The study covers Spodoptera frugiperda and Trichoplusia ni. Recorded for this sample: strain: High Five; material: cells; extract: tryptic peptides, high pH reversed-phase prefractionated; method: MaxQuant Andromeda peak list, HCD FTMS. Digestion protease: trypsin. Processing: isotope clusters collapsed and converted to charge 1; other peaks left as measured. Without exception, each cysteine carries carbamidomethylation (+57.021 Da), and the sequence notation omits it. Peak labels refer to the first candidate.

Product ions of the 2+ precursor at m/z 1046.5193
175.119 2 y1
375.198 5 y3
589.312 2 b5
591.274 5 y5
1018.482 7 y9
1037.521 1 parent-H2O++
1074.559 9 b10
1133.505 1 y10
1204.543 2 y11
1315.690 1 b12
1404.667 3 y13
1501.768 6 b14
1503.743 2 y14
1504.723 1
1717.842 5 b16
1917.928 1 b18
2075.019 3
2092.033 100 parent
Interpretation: GRVFEVSLADLQADTDAER - secure
PTMs: none | Precursor error: +0.4 ppm | Bond coverage: 9 of 18 | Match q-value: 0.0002 | Residues the ladder does not order: G1-E5, S7-L8, L11-Q12, A13-D14, T15-D16, A17-E18